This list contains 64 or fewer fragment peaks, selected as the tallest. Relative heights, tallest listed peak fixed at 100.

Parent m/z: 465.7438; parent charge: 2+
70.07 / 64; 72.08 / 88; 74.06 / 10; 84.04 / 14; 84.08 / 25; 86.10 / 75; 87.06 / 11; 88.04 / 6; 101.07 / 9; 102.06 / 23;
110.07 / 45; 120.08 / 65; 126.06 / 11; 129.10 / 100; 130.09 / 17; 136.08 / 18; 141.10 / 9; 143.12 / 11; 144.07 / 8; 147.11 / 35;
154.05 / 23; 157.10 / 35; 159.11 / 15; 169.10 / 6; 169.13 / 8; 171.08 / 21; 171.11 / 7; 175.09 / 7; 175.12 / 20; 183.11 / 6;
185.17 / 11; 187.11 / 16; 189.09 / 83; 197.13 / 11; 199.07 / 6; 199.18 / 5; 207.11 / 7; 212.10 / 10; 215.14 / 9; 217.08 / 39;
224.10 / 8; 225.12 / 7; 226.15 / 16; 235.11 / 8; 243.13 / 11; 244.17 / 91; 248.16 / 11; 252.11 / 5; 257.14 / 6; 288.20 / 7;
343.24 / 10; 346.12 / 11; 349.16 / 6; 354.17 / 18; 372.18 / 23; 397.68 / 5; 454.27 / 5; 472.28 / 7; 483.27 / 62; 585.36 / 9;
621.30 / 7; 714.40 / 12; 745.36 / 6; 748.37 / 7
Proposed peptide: SEEIEVPK (99%)
Chemical formula: C40H67N9O16 | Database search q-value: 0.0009 | Taxon: Caenorhabditis elegans | Order taken from the database: S1-E2
Peak labels: 70.07 immonium P; 72.08 immonium V; 84.04 immonium E-H2O; 84.08 immonium K-NH3; 86.10 immonium L/I; 102.06 immonium E; 129.10 y1-H2O; 130.09 y1-NH3; 147.11 y1; 169.13 VP-CO internal; 189.09 a2; 197.13 VP internal; 199.07 b2-H2O; 215.14 EI-CO internal; 217.08 b2; 225.12 EI-H2O internal; 226.15 y2-H2O; 243.13 EI internal; 244.17 y2; 343.24 y3; 346.12 b3; 354.17 EEI-H2O internal; 372.18 EEI internal; 454.27 y4-H2O; 472.28 y4; 585.36 y5; 714.40 y6

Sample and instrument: The study covers Caenorhabditis elegans and Homo sapiens. Proteolysis: trypsin. Fragmentation was carried out by HCD, with Q Exactive HF as the instrument.